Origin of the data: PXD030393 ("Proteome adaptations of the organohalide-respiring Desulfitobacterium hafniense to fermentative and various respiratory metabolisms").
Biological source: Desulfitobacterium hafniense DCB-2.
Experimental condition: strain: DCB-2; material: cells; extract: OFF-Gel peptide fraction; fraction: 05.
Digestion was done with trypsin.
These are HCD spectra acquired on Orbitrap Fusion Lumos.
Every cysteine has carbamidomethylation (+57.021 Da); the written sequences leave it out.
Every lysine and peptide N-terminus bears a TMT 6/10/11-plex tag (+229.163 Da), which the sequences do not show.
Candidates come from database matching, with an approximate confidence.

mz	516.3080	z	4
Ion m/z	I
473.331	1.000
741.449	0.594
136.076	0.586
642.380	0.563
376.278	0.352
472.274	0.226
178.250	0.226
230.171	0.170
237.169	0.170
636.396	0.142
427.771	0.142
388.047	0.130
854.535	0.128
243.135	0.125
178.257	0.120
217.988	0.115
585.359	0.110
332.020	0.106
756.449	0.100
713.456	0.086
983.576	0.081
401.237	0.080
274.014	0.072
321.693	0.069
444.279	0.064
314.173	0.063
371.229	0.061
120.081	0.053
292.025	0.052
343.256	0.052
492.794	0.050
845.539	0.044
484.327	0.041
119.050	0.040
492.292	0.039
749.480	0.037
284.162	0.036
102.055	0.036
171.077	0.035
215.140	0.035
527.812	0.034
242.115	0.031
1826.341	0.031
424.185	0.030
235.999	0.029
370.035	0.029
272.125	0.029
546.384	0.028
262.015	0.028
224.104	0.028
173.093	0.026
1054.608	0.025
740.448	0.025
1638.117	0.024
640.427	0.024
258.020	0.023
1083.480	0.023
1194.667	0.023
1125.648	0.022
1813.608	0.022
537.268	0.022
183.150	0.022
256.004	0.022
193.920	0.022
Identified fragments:
  102.055 Imm-E
  136.076 Imm-Y
  215.140 internal-TI
  230.171 cleaved tag
  237.169 y2^2
  243.135 internal-IE
  272.125 internal-EAA
  314.173 internal-IEA
  376.278 y1
  401.237 b2
  444.279 a3
  472.274 b3
  473.331 y2
  585.359 b4
  636.396 y3
  642.380 b5
  713.456 a6
  741.449 b6
  749.480 y4
  854.535 b7
  983.576 b8
  1054.608 b9
  1125.648 b10
  1194.667 b11-18
Call: NGALGVIEAASTIYPK (99%)
Mods: only the fixed ones | Chemical formula: C88[13C]8H158N20[15N]2O27 | Precursor mass error: +7.4 ppm | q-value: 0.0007 | Source protein: Oxidoreductase domain protein (Dhaf_4503, B8FWK6) | Residues: 224-239 | Taxon: Desulfitobacterium hafniense | Precursor neutral mass: 2061.203 Da | Order not shown by the fragments: N1-G2, S11-T12